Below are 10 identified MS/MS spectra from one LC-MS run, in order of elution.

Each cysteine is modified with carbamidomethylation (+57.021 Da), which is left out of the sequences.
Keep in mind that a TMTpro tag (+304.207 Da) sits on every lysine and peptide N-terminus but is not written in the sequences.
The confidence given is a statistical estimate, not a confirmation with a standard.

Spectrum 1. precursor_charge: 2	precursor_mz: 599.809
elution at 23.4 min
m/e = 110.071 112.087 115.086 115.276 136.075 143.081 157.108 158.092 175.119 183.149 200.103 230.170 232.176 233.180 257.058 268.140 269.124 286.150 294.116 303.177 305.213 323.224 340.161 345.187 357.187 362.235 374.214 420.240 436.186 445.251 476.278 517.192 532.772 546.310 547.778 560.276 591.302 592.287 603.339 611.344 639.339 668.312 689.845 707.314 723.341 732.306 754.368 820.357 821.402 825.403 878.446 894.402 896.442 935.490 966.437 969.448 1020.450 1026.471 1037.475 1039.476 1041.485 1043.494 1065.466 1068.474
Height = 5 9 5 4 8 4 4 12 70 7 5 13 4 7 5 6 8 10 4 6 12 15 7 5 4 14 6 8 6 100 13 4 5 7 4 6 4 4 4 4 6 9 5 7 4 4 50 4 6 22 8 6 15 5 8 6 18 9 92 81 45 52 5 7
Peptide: GNYDAAQR (confidence 99%)
Backbone bonds with an ion: 7 of 7
Matched peaks: 112.087 R-NH3 immonium, 115.086 int(AA-CO), 136.075 Y immonium, 143.081 int(AA), 157.108 y(1)-H2O, 158.092 y(1)-NH3, 175.119 y(1), 200.103 int(AQ), 286.150 y(2)-NH3, 303.177 y(2), 305.213 whole tag, 357.187 y(3)-NH3, 362.235 b(1), 374.214 y(3), 445.251 y(4), 476.278 b(2), 560.276 y(5), 611.344 a(3), 639.339 b(3), 723.341 y(6), 754.368 b(4), 820.357 y(7)-NH3, 825.403 b(5), 896.442 b(6)

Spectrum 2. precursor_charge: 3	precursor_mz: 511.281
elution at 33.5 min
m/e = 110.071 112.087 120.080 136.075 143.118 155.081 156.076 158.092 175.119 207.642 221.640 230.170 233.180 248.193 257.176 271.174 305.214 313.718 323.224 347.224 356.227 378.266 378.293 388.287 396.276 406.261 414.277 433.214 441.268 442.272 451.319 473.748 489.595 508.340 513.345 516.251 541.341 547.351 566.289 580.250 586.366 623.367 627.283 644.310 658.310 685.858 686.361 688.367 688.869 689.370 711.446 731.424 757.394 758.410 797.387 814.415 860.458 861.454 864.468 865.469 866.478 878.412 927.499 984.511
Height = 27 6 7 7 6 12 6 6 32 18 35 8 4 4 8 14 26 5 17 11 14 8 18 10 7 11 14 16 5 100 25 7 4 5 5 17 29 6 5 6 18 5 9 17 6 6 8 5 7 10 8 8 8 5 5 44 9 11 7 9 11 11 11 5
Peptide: HVIGLQM[+15.9949]GSNR (confidence 99%)
Backbone bonds with an ion: 7 of 10
Matched peaks: 110.071 H immonium, 112.087 R-NH3 immonium, 158.092 y(1)-NH3, 175.119 y(1), 221.640 b(1)++, 271.174 b(2)++, 305.214 whole tag, 347.224 b(4)-H2O++, 356.227 b(4)++, 414.277 a(1), 433.214 y(4), 442.272 b(1), 513.345 a(2), 516.251 y(5)-CH4SO, 541.341 b(2), 580.250 y(5), 644.310 y(6)-CH4SO, 711.446 b(4), 757.394 y(7)-CH4SO, 814.415 y(8)-CH4SO, 878.412 y(8), 927.499 y(9)-CH4SO

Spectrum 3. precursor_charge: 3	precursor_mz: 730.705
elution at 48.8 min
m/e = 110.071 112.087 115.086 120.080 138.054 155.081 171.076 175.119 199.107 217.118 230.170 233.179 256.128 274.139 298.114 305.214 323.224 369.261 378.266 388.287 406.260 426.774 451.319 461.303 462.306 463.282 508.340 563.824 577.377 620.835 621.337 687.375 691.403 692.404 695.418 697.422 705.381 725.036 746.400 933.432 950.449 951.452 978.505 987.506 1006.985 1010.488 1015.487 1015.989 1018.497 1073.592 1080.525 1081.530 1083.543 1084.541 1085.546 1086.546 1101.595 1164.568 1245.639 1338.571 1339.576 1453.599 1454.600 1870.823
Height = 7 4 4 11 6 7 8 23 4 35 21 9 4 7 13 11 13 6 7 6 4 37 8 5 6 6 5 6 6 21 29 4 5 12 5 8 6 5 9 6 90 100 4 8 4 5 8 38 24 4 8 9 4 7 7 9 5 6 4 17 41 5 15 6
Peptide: KDSGEDPATCAFQR (confidence 90%)
Backbone bonds with an ion: 4 of 13
Matched peaks: 112.087 R-NH3 immonium, 120.080 F immonium, 175.119 y(1), 305.214 whole tag, 369.261 b(1)++, 426.774 b(2)++, 620.835 b(6)++, 621.337 b(6)++ 13C, 725.036 precursor-NH3+++, 746.400 b(9)-H2O++, 950.449 y(8), 951.452 y(8) 13C, 1338.571 y(12), 1453.599 y(13)

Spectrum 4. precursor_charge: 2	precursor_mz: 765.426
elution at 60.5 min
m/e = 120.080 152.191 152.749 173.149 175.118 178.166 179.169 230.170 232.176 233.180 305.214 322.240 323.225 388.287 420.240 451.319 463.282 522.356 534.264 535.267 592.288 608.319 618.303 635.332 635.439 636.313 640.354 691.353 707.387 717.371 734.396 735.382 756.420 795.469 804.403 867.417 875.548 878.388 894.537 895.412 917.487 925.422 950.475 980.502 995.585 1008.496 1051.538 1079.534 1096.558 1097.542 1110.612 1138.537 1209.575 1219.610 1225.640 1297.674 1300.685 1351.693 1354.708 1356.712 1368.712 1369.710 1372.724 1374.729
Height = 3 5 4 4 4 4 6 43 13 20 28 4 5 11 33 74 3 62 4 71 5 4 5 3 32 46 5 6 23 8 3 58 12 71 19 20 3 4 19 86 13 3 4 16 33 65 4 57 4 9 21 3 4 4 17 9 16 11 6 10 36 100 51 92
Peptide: DDTVCLAK (confidence 99%)
Backbone bonds with an ion: 7 of 7
Matched peaks: 305.214 whole tag, 420.240 b(1), 451.319 y(1), 522.356 y(2), 535.267 b(2), 608.319 a(3), 618.303 b(3)-H2O, 635.439 y(3), 636.313 b(3), 707.387 a(4), 717.371 b(4)-H2O, 735.382 b(4), 756.420 precursor-H2O++, 795.469 y(4), 867.417 a(5), 894.537 y(5), 895.412 b(5), 980.502 a(6), 995.585 y(6), 1008.496 b(6), 1051.538 a(7), 1079.534 b(7), 1110.612 y(7)

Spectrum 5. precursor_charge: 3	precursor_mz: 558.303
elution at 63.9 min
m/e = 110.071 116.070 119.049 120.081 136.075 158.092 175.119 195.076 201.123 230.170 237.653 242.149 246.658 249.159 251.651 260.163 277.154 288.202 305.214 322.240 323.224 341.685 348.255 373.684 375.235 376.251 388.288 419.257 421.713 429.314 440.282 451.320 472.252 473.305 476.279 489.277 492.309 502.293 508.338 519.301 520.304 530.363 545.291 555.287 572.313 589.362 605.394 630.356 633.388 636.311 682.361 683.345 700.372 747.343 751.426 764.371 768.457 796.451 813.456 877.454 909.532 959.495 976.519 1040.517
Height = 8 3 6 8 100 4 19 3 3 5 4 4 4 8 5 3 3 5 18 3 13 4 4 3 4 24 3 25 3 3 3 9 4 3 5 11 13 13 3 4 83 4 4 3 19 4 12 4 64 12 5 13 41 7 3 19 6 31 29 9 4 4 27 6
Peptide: NTLYLQM[+15.9949]NSLR (confidence 99%)
Backbone bonds with an ion: 10 of 10
Matched peaks: 136.075 Y immonium, 158.092 y(1)-NH3, 175.119 y(1), 201.123 int(SL), 242.149 int(LQ), 249.159 int(LY-CO), 277.154 int(LY), 288.202 y(2), 305.214 whole tag, 373.684 y(6)-H2O++, 375.235 y(3), 419.257 b(1), 472.252 y(4)-NH3, 489.277 y(4), 492.309 a(2), 502.293 b(2)-H2O, 520.304 b(2), 572.313 y(5)-CH4SO, 605.394 a(3), 633.388 b(3), 636.311 y(5), 700.372 y(6)-CH4SO, 747.343 y(6)-NH3, 764.371 y(6), 768.457 a(4), 796.451 b(4), 813.456 y(7)-CH4SO, 877.454 y(7), 909.532 b(5), 976.519 y(8)-CH4SO, 1040.517 y(8)

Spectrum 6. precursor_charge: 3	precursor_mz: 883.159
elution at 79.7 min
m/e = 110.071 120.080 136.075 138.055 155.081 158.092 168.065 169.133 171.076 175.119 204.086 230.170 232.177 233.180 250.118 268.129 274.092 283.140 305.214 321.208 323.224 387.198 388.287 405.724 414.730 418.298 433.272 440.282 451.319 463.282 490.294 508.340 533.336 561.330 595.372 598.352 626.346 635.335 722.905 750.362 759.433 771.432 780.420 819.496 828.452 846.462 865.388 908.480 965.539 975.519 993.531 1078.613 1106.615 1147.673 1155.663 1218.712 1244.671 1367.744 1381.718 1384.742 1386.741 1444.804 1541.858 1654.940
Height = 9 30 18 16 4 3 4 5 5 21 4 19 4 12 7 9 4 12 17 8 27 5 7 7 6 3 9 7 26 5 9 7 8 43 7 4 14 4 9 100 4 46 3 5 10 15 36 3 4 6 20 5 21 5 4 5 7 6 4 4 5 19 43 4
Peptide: QGAPTSFLPPEASQLKPDR (confidence 99%)
Backbone bonds with an ion: 13 of 18
Matched peaks: 120.080 F immonium, 158.092 y(1)-NH3, 175.119 y(1), 305.214 whole tag, 387.198 y(3), 433.272 b(1), 490.294 b(2), 533.336 a(3), 561.330 b(3), 722.905 y(10)++, 759.433 b(5), 771.432 y(11)++, 819.496 y(4), 828.452 b(6)-H2O, 846.462 b(6), 965.539 a(7), 975.519 b(7)-H2O, 993.531 b(7), 1078.613 a(8), 1106.615 b(8), 1147.673 y(7), 1218.712 y(8), 1444.804 y(10), 1541.858 y(11), 1654.940 y(12)

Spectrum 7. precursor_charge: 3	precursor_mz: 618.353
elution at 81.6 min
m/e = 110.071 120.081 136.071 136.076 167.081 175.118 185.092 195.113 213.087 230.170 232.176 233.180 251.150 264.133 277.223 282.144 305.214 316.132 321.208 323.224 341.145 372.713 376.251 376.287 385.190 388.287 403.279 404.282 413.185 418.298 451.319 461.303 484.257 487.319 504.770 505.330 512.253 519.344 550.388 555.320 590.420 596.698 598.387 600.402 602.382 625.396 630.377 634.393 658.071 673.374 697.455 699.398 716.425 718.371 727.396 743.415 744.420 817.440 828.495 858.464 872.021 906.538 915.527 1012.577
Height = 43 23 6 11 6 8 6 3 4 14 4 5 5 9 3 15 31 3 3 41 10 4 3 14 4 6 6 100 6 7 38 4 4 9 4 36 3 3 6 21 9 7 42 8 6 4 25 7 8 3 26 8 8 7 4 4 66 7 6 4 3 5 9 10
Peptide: VPENPPSMVFK (confidence 99%)
Backbone bonds with an ion: 9 of 10
Matched peaks: 120.081 F immonium, 167.081 int(PS-H2O), 185.092 int(PS), 195.113 int(PP), 264.133 int(PPS-H2O), 282.144 int(PPS), 305.214 whole tag, 316.132 int(PSM), 341.145 int(PEN), 376.287 a(1), 404.282 b(1), 413.185 int(PPSM), 451.319 y(1), 512.253 int(PPSMV), 555.320 y(7)++, 598.387 y(2), 602.382 a(3), 630.377 b(3), 697.455 y(3), 716.425 a(4), 727.396 b(4)-NH3, 744.420 b(4), 828.495 y(4), 915.527 y(5), 1012.577 y(6)

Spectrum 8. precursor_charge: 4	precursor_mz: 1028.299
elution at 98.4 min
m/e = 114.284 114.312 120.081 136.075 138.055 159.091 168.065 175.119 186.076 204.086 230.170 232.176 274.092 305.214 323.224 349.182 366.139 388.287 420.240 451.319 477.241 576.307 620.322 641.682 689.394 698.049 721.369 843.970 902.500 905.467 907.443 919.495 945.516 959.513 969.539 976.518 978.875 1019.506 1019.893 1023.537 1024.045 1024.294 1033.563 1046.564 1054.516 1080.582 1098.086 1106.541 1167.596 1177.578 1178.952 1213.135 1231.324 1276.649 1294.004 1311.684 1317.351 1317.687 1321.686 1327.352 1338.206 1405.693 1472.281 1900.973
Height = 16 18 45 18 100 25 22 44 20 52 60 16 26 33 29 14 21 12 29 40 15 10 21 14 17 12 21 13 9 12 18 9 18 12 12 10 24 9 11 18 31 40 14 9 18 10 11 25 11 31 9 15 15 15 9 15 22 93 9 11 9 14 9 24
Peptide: DAETWFLSKTEELNKEVASNSELVQSSR (confidence 99%)
Backbone bonds with an ion: 21 of 27
Matched peaks: 120.081 F immonium, 159.091 W immonium, 175.119 y(1), 305.214 whole tag, 349.182 y(3), 420.240 b(1), 477.241 y(4), 576.307 y(5), 620.322 b(3), 689.394 y(6), 721.369 b(4), 843.970 b(9)++, 902.500 b(15)+++, 905.467 y(8), 907.443 b(5), 919.495 y(14)++, 945.516 b(16)+++, 976.518 y(15)++, 1019.506 y(9), 1023.537 b(12)++, 1024.045 precursor-NH3++++, 1024.294 precursor-NH3++++ 13C, 1054.516 b(6), 1106.541 y(10), 1167.596 b(7), 1177.578 y(11), 1178.952 b(23)+++, 1276.649 y(12), 1405.693 y(13), 1472.281 y(21)++

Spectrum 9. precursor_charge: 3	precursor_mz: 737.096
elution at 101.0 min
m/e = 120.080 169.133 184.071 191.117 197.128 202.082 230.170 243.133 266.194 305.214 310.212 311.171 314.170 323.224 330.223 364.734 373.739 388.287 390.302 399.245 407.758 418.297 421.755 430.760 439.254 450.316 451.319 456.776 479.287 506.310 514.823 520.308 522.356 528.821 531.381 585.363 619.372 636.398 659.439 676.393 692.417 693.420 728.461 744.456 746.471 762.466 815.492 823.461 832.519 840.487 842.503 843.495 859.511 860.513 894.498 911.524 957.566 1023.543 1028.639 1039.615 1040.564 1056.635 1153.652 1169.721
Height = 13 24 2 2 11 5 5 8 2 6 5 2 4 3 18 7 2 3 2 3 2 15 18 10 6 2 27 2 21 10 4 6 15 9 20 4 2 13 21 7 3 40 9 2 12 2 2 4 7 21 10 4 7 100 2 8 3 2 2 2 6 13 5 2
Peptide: LLQSNPVLEAFGNAK (confidence 99%)
Backbone bonds with an ion: 14 of 14
Matched peaks: 120.080 F immonium, 169.133 int(PV-CO), 184.071 int(SN-H2O), 197.128 int(PV), 202.082 int(SN), 243.133 int(LE), 305.214 whole tag, 310.212 int(PVL), 311.171 int(NPV), 314.170 int(LEA), 390.302 a(1), 418.297 b(1), 439.254 int(PVLE), 451.319 y(1), 522.356 y(2), 531.381 b(2), 619.372 y(3)-NH3, 636.398 y(3), 659.439 b(3), 676.393 y(4)-NH3, 693.420 y(4), 728.461 b(4)-H2O, 746.471 b(4), 823.461 y(5)-NH3, 832.519 a(5), 840.487 y(5), 842.503 b(5)-H2O, 843.495 b(5)-NH3, 860.513 b(5), 894.498 y(6)-NH3, 911.524 y(6), 957.566 b(6), 1023.543 y(7)-NH3, 1028.639 a(7), 1039.615 b(7)-NH3, 1040.564 y(7), 1056.635 b(7), 1153.652 y(8), 1169.721 b(8)

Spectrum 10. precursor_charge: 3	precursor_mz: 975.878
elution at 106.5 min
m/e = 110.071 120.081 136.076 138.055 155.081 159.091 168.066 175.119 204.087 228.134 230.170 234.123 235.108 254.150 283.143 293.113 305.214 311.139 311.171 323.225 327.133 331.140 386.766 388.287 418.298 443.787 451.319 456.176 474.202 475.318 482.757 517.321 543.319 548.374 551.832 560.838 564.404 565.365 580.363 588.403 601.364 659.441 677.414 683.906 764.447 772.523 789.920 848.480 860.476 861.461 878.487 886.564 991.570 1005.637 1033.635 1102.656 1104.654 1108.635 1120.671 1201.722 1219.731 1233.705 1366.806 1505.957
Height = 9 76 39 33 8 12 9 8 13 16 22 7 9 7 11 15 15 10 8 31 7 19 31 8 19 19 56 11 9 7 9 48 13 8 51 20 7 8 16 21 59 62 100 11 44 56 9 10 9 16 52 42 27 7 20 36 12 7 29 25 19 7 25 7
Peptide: LGLALNFSVFYYEILNSPEK (confidence 99%)
Backbone bonds with an ion: 18 of 19
Matched peaks: 120.081 F immonium, 136.076 Y immonium, 228.134 int(LN), 235.108 int(FS), 283.143 int(FY-CO), 293.113 int(YE), 305.214 whole tag, 311.139 int(FY), 327.133 int(YY), 418.298 b(1), 451.319 y(1), 456.176 int(YYE), 474.202 int(FYY), 475.318 b(2), 580.363 y(2), 588.403 b(3), 659.441 b(4), 677.414 y(3), 764.447 y(4), 772.523 b(5), 860.476 y(5)-H2O, 861.461 y(5)-NH3, 878.487 y(5), 886.564 b(6), 991.570 y(6), 1005.637 a(7), 1033.635 b(7), 1102.656 b(8)-H2O, 1104.654 y(7), 1120.671 b(8), 1201.722 b(9)-H2O, 1219.731 b(9), 1233.705 y(8), 1366.806 b(10)

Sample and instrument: Sample: Homo sapiens. The proteins had been digested by trypsin. The measurements used Orbitrap Exploris 480 as the mass spectrometer and HCD for fragmentation.